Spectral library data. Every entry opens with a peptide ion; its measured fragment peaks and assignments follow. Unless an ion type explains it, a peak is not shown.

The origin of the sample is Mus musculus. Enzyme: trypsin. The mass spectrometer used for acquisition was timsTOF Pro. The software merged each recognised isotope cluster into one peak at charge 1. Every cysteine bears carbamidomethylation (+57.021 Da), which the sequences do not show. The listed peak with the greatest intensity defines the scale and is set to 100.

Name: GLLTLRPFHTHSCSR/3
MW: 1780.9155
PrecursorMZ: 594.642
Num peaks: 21
374.164 3 y6^2+
422.177 4 y3
509.210 11 y4
646.267 17 y5
747.323 8 y6
797.411 5 y13-H2O^2+
797.895 5 y13-NH3^2+
870.548 2 a8
884.388 2 y7
898.552 2 b8
1035.604 7 b9
1110.484 2 y9-H2O
1128.483 6 y9
1267.582 6 y10-NH3
1380.663 6 y11-NH3
1397.686 10 y11
1480.710 5 y12-H2O
1498.730 47 y12
1593.794 4 y13-H2O
1611.809 45 y13
1781.911 100 precursor
Chance of being right: 99%

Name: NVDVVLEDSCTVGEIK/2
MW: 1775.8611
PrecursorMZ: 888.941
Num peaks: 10
314.168 35 int(VDV)
329.141 83 b3
428.215 78 b4
446.261 20 y4
527.278 42 b5
646.367 45 y6
893.439 26 y8
1008.467 100 y9
1137.506 21 y10
1250.595 64 y11
Chance of being right: 99%